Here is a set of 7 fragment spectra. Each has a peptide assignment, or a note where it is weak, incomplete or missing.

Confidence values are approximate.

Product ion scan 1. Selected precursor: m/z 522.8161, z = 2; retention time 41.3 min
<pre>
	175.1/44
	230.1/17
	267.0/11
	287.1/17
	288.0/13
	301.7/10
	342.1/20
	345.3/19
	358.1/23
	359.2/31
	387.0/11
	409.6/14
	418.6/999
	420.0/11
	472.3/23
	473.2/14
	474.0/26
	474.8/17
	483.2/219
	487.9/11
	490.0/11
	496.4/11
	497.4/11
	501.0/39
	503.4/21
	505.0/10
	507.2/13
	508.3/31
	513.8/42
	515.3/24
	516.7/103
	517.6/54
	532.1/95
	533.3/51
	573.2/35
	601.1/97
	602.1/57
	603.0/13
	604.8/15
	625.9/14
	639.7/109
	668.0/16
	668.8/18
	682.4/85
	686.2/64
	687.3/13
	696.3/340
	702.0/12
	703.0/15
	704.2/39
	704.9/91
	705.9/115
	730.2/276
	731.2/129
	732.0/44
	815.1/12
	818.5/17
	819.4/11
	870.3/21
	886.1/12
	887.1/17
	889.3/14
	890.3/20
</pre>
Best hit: (+229.16)-ELEVAVR (confidence 60%)
Peaks accounted for:
<pre>
	175.1/44 (y1)
	230.1/17 (n/a)
	267.0/11 (n/a)
	287.1/17 (n/a)
	288.0/13 (n/a)
	301.7/10 (n/a)
	342.1/20 (n/a)
	345.3/19 (n/a)
	358.1/23 (n/a)
	359.2/31 (b1)
	387.0/11 (n/a)
	409.6/14 (n/a)
	418.6/999 (n/a)
	420.0/11 (n/a)
	472.3/23 (b2)
	473.2/14 (n/a)
	474.0/26 (n/a)
	474.8/17 (n/a)
	483.2/219 (n/a)
	487.9/11 (n/a)
	490.0/11 (n/a)
	496.4/11 (n/a)
	497.4/11 (n/a)
	501.0/39 (n/a)
	503.4/21 (n/a)
	505.0/10 (n/a)
	507.2/13 (n/a)
	508.3/31 (n/a)
	513.8/42 (precursor-H2O^2)
	515.3/24 (n/a)
	516.7/103 (n/a)
	517.6/54 (n/a)
	532.1/95 (n/a)
	533.3/51 (n/a)
	573.2/35 (n/a)
	601.1/97 (b3)
	602.1/57 (n/a)
	603.0/13 (n/a)
	604.8/15 (n/a)
	625.9/14 (n/a)
	639.7/109 (n/a)
	668.0/16 (n/a)
	668.8/18 (n/a)
	682.4/85 (b4-H2O)
	686.2/64 (y6)
	687.3/13 (y6 M+1)
	696.3/340 (n/a)
	702.0/12 (n/a)
	703.0/15 (n/a)
	704.2/39 (n/a)
	704.9/91 (n/a)
	705.9/115 (n/a)
	730.2/276 (n/a)
	731.2/129 (n/a)
	732.0/44 (n/a)
	815.1/12 (n/a)
	818.5/17 (n/a)
	819.4/11 (n/a)
	870.3/21 (b6)
	886.1/12 (n/a)
	887.1/17 (n/a)
	889.3/14 (n/a)
	890.3/20 (n/a)
</pre>

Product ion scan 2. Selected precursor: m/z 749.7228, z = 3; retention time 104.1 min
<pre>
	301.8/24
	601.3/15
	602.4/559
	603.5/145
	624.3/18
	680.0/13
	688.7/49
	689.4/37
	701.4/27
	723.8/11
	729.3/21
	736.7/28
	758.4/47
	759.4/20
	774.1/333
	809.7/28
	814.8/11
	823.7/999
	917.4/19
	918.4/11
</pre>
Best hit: (+229.16)-ATVDDDASGWELGVPEK(+229.16) (confidence 90%)
Residues whose order the peaks leave open: A1-A7, S8-E11, P15-K17
Peaks accounted for:
<pre>
	301.8/24 (y3^2)
	601.3/15 (n/a)
	602.4/559 (y3)
	603.5/145 (y3 M+1)
	624.3/18 (n/a)
	680.0/13 (n/a)
	688.7/49 (b11^2)
	689.4/37 (n/a)
	701.4/27 (n/a)
	723.8/11 (n/a)
	729.3/21 (n/a)
	736.7/28 (n/a)
	758.4/47 (y5)
	759.4/20 (y5 M+1)
	774.1/333 (b13^2)
	809.7/28 (n/a)
	814.8/11 (n/a)
	823.7/999 (b14^2)
	917.4/19 (b7)
	918.4/11 (b7 M+1)
</pre>

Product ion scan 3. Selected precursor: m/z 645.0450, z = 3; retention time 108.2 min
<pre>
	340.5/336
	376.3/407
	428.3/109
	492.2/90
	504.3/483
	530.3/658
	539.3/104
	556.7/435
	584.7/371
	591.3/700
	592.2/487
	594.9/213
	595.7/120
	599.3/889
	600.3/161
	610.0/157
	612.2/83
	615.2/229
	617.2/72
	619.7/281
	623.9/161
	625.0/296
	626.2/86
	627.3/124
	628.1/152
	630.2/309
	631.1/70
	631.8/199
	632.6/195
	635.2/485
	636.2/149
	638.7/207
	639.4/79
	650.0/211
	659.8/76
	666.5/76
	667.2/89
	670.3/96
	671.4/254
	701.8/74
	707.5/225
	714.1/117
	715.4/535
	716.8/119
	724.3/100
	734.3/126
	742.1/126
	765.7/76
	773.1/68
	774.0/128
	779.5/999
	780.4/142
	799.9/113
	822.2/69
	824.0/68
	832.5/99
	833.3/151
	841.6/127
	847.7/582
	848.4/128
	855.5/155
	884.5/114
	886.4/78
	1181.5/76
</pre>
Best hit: (+229.16)-AISQILQESVMQK(+229.16) (confidence 99%)
Protein match: E3 ubiquitin-protein ligase LRSAM1 (Lrsam1, Q80ZI6) | Taxon: Mus musculus | Residues whose order the peaks leave open: A1-S3, Q4-L6
Peaks accounted for:
<pre>
	340.5/336 (n/a)
	376.3/407 (y1)
	428.3/109 (b6^2)
	492.2/90 (b7^2)
	504.3/483 (y2)
	530.3/658 (n/a)
	539.3/104 (n/a)
	556.7/435 (b8^2)
	584.7/371 (n/a)
	591.3/700 (b9-H2O^2)
	592.2/487 (n/a)
	594.9/213 (n/a)
	595.7/120 (n/a)
	599.3/889 (n/a)
	600.3/161 (n/a)
	610.0/157 (n/a)
	612.2/83 (n/a)
	615.2/229 (n/a)
	617.2/72 (n/a)
	619.7/281 (n/a)
	623.9/161 (n/a)
	625.0/296 (n/a)
	626.2/86 (n/a)
	627.3/124 (n/a)
	628.1/152 (n/a)
	630.2/309 (n/a)
	631.1/70 (n/a)
	631.8/199 (n/a)
	632.6/195 (n/a)
	635.2/485 (y3)
	636.2/149 (y3 M+1)
	638.7/207 (n/a)
	639.4/79 (precursor-H2O^3)
	650.0/211 (b10^2)
	659.8/76 (n/a)
	666.5/76 (n/a)
	667.2/89 (n/a)
	670.3/96 (n/a)
	671.4/254 (n/a)
	701.8/74 (n/a)
	707.5/225 (n/a)
	714.1/117 (n/a)
	715.4/535 (b11^2)
	716.8/119 (y10^2)
	724.3/100 (n/a)
	734.3/126 (y4)
	742.1/126 (n/a)
	765.7/76 (n/a)
	773.1/68 (n/a)
	774.0/128 (n/a)
	779.5/999 (b12^2)
	780.4/142 (n/a)
	799.9/113 (n/a)
	822.2/69 (n/a)
	824.0/68 (n/a)
	832.5/99 (n/a)
	833.3/151 (n/a)
	841.6/127 (n/a)
	847.7/582 (n/a)
	848.4/128 (n/a)
	855.5/155 (b6)
	884.5/114 (n/a)
	886.4/78 (n/a)
	1181.5/76 (b9-H2O)
</pre>

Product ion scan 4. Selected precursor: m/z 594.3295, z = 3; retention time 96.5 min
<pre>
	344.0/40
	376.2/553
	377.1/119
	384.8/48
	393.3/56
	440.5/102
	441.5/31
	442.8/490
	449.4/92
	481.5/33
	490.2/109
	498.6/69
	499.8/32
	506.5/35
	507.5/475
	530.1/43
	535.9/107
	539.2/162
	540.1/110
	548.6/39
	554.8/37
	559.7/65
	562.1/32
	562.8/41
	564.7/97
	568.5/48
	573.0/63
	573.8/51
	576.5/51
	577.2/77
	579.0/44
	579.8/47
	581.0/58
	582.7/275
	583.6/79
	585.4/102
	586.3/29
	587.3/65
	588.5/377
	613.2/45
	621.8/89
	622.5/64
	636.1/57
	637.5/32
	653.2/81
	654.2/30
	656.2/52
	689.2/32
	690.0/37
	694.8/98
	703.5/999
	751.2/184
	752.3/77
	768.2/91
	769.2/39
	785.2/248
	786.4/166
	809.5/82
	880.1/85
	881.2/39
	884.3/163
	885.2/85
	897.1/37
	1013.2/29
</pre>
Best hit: (+229.16)-LELAEVEDNYK(+229.16) (confidence 99%)
Protein match: Tax1-binding protein 1 homolog (Tax1bp1, Q3UKC1) | Taxon: Mus musculus | Residues whose order the peaks leave open: L1-L3
Peaks accounted for:
<pre>
	344.0/40 (n/a)
	376.2/553 (y1)
	377.1/119 (y1 M+1)
	384.8/48 (n/a)
	393.3/56 (n/a)
	440.5/102 (n/a)
	441.5/31 (n/a)
	442.8/490 (b6^2)
	449.4/92 (y5^2)
	481.5/33 (n/a)
	490.2/109 (n/a)
	498.6/69 (n/a)
	499.8/32 (n/a)
	506.5/35 (n/a)
	507.5/475 (b7^2)
	530.1/43 (n/a)
	535.9/107 (n/a)
	539.2/162 (y2)
	540.1/110 (n/a)
	548.6/39 (n/a)
	554.8/37 (n/a)
	559.7/65 (n/a)
	562.1/32 (n/a)
	562.8/41 (n/a)
	564.7/97 (b8^2)
	568.5/48 (n/a)
	573.0/63 (n/a)
	573.8/51 (n/a)
	576.5/51 (n/a)
	577.2/77 (n/a)
	579.0/44 (n/a)
	579.8/47 (n/a)
	581.0/58 (n/a)
	582.7/275 (n/a)
	583.6/79 (n/a)
	585.4/102 (b3)
	586.3/29 (b3 M+1)
	587.3/65 (n/a)
	588.5/377 (precursor-H2O^3)
	613.2/45 (n/a)
	621.8/89 (b9^2)
	622.5/64 (n/a)
	636.1/57 (n/a)
	637.5/32 (n/a)
	653.2/81 (y3)
	654.2/30 (y3 M+1)
	656.2/52 (b4)
	689.2/32 (n/a)
	690.0/37 (n/a)
	694.8/98 (n/a)
	703.5/999 (b10^2)
	751.2/184 (y4-NH3)
	752.3/77 (y4-NH3 M+1)
	768.2/91 (y4)
	769.2/39 (y4 M+1)
	785.2/248 (b5)
	786.4/166 (n/a)
	809.5/82 (n/a)
	880.1/85 (n/a)
	881.2/39 (n/a)
	884.3/163 (b6)
	885.2/85 (b6 M+1)
	897.1/37 (y5)
	1013.2/29 (n/a)
</pre>

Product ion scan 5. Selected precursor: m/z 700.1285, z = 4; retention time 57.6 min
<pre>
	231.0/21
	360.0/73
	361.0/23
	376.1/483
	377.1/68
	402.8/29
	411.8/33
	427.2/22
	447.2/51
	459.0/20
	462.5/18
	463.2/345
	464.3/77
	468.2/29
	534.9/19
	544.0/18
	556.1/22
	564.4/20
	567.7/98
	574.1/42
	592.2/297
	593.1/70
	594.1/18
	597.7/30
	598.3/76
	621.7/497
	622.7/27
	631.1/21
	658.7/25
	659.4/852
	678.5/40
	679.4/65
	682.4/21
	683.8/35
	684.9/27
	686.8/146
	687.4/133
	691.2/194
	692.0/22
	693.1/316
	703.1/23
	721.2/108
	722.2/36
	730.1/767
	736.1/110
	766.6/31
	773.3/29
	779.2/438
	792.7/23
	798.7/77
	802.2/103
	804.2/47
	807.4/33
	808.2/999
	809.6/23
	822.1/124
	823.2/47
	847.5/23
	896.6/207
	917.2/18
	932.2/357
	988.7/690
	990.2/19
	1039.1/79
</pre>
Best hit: (+229.16)-LAQIHIQQQDQC(+57.02)VAITEESK(+229.16) (confidence 99%)
Protein match: Dynactin subunit 3 (Dctn3, Q9Z0Y1) | Taxon: Mus musculus | Residues whose order the peaks leave open: L1-V13
Peaks accounted for:
<pre>
	231.0/21 (n/a)
	360.0/73 (n/a)
	361.0/23 (n/a)
	376.1/483 (y1)
	377.1/68 (y1 M+1)
	402.8/29 (n/a)
	411.8/33 (n/a)
	427.2/22 (n/a)
	447.2/51 (n/a)
	459.0/20 (n/a)
	462.5/18 (n/a)
	463.2/345 (y2)
	464.3/77 (y2 M+1)
	468.2/29 (y6^2)
	534.9/19 (n/a)
	544.0/18 (n/a)
	556.1/22 (n/a)
	564.4/20 (n/a)
	567.7/98 (n/a)
	574.1/42 (y3-H2O)
	592.2/297 (y3)
	593.1/70 (y3 M+1)
	594.1/18 (n/a)
	597.7/30 (n/a)
	598.3/76 (n/a)
	621.7/497 (n/a)
	622.7/27 (n/a)
	631.1/21 (n/a)
	658.7/25 (n/a)
	659.4/852 (n/a)
	678.5/40 (n/a)
	679.4/65 (n/a)
	682.4/21 (n/a)
	683.8/35 (n/a)
	684.9/27 (n/a)
	686.8/146 (n/a)
	687.4/133 (n/a)
	691.2/194 (n/a)
	692.0/22 (n/a)
	693.1/316 (n/a)
	703.1/23 (n/a)
	721.2/108 (y4)
	722.2/36 (y4 M+1)
	730.1/767 (n/a)
	736.1/110 (n/a)
	766.6/31 (n/a)
	773.3/29 (n/a)
	779.2/438 (n/a)
	792.7/23 (n/a)
	798.7/77 (n/a)
	802.2/103 (n/a)
	804.2/47 (n/a)
	807.4/33 (n/a)
	808.2/999 (n/a)
	809.6/23 (n/a)
	822.1/124 (y5)
	823.2/47 (y5 M+1)
	847.5/23 (n/a)
	896.6/207 (b13^2)
	917.2/18 (n/a)
	932.2/357 (b14^2)
	988.7/690 (b15^2)
	990.2/19 (n/a)
	1039.1/79 (b16^2)
</pre>

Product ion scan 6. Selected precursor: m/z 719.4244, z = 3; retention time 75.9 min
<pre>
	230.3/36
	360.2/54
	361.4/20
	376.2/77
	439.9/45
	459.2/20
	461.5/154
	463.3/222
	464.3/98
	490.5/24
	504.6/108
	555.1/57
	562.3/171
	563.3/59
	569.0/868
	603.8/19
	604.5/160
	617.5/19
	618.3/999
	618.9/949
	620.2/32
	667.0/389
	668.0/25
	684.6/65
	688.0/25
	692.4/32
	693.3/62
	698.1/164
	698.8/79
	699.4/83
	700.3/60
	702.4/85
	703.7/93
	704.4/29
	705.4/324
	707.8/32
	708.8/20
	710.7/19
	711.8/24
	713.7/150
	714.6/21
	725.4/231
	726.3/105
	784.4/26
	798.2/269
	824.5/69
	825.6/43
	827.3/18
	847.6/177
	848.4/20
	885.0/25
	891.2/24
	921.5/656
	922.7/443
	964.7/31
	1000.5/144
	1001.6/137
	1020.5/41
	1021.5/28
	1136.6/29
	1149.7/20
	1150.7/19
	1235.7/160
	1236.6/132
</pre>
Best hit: (+229.16)-K(+229.16)YQEEVPVYVSK(+229.16) (confidence 99%)
Protein match: Centromere/kinetochore protein zw10 homolog (Zw10, O54692) | Taxon: Mus musculus | Residues whose order the peaks leave open: K1-Y2
Peaks accounted for:
<pre>
	230.3/36 (n/a)
	360.2/54 (n/a)
	361.4/20 (n/a)
	376.2/77 (y1)
	439.9/45 (b3^2)
	459.2/20 (n/a)
	461.5/154 (y6^2)
	463.3/222 (y2)
	464.3/98 (n/a)
	490.5/24 (n/a)
	504.6/108 (b4^2)
	555.1/57 (n/a)
	562.3/171 (y3)
	563.3/59 (y3 M+1)
	569.0/868 (b5^2)
	603.8/19 (n/a)
	604.5/160 (n/a)
	617.5/19 (n/a)
	618.3/999 (b6^2)
	618.9/949 (n/a)
	620.2/32 (n/a)
	667.0/389 (b7^2)
	668.0/25 (n/a)
	684.6/65 (n/a)
	688.0/25 (n/a)
	692.4/32 (n/a)
	693.3/62 (n/a)
	698.1/164 (n/a)
	698.8/79 (n/a)
	699.4/83 (n/a)
	700.3/60 (n/a)
	702.4/85 (n/a)
	703.7/93 (y10^2)
	704.4/29 (n/a)
	705.4/324 (n/a)
	707.8/32 (n/a)
	708.8/20 (n/a)
	710.7/19 (n/a)
	711.8/24 (n/a)
	713.7/150 (precursor-H2O^3)
	714.6/21 (n/a)
	725.4/231 (y4)
	726.3/105 (y4 M+1)
	784.4/26 (n/a)
	798.2/269 (b9^2)
	824.5/69 (y5)
	825.6/43 (y5 M+1)
	827.3/18 (n/a)
	847.6/177 (b10^2)
	848.4/20 (n/a)
	885.0/25 (n/a)
	891.2/24 (b11^2)
	921.5/656 (y6)
	922.7/443 (y6 M+1)
	964.7/31 (n/a)
	1000.5/144 (n/a)
	1001.6/137 (n/a)
	1020.5/41 (y7)
	1021.5/28 (y7 M+1)
	1136.6/29 (b5)
	1149.7/20 (y8)
	1150.7/19 (n/a)
	1235.7/160 (b6)
	1236.6/132 (b6 M+1)
</pre>

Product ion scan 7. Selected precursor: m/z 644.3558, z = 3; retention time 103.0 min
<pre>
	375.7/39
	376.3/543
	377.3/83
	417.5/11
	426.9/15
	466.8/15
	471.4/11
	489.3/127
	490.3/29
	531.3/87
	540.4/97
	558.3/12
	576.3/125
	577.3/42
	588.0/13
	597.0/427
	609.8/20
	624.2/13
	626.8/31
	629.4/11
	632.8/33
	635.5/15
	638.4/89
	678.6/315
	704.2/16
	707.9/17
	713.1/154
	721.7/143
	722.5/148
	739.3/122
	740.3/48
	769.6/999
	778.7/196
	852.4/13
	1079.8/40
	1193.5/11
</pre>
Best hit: (+229.16)-NEETQTFIYSLK(+229.16) (confidence 90%)
Protein match: Fibronectin type III and SPRY domain-containing protein 1 (Fsd1, Q7TPM6) | Taxon: Mus musculus | Residues whose order the peaks leave open: N1-F7
Peaks accounted for:
<pre>
	375.7/39 (n/a)
	376.3/543 (y1)
	377.3/83 (y1 M+1)
	417.5/11 (n/a)
	426.9/15 (n/a)
	466.8/15 (n/a)
	471.4/11 (n/a)
	489.3/127 (y2)
	490.3/29 (y2 M+1)
	531.3/87 (b7-H2O^2)
	540.4/97 (b7^2)
	558.3/12 (n/a)
	576.3/125 (y3)
	577.3/42 (y3 M+1)
	588.0/13 (n/a)
	597.0/427 (b8^2)
	609.8/20 (n/a)
	624.2/13 (n/a)
	626.8/31 (n/a)
	629.4/11 (n/a)
	632.8/33 (n/a)
	635.5/15 (n/a)
	638.4/89 (precursor-H2O^3)
	678.6/315 (b9^2)
	704.2/16 (n/a)
	707.9/17 (n/a)
	713.1/154 (b10-H2O^2)
	721.7/143 (b10^2 or y10-NH3^2)
	722.5/148 (n/a)
	739.3/122 (y4)
	740.3/48 (y4 M+1)
	769.6/999 (b11-H2O^2)
	778.7/196 (b11^2)
	852.4/13 (n/a)
	1079.8/40 (b7)
	1193.5/11 (n/a)
</pre>

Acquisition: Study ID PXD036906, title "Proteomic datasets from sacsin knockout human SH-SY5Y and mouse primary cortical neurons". Organism of origin: Mus musculus. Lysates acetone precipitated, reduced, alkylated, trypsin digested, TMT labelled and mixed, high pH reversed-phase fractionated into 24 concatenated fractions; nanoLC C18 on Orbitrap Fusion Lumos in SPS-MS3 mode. The sample was digested using trypsin. Precursors were fragmented using CID. Fragments were measured at unit resolution, so match them within 0.5 m/z.